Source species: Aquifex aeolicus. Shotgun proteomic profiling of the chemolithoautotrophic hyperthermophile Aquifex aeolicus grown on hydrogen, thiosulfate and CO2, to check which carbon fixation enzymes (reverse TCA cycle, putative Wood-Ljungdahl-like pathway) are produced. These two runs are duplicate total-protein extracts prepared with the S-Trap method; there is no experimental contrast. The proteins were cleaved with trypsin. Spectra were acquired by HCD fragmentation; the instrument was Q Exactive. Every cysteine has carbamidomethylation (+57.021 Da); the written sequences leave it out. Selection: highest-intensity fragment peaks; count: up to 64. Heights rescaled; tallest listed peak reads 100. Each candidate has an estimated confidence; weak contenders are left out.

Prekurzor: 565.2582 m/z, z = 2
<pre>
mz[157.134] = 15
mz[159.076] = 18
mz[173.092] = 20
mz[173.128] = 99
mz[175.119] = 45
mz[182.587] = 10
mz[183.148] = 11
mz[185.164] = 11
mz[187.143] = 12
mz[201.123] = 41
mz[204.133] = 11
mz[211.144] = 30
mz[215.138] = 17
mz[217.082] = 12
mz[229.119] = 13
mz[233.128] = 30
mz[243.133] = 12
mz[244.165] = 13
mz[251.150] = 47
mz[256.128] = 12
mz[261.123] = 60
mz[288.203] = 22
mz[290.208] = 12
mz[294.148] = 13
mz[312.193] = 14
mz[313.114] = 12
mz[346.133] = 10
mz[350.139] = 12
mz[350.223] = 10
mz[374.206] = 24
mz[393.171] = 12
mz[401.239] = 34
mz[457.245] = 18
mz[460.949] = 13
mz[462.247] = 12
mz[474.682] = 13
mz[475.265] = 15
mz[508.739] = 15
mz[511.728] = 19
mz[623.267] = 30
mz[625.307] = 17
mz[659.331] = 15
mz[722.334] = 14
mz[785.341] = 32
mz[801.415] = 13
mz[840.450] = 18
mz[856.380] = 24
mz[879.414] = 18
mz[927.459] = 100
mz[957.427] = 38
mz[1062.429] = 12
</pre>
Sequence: ATTACYWTR
ID confidence: 99%
Could also be: none
Modified residues: only the fixed ones; Calculated mass: 1128.5022 Da; Share of listed intensity explained: 18%; Precursor neutral mass: 1128.502 Da
Labelled peaks: 175.119: y1, 462.247: y3, 625.307: y4, 785.341: y5, 393.171: y5++, 856.380: y6, 957.427: y7, 173.092: b2, 256.128: b3-H2O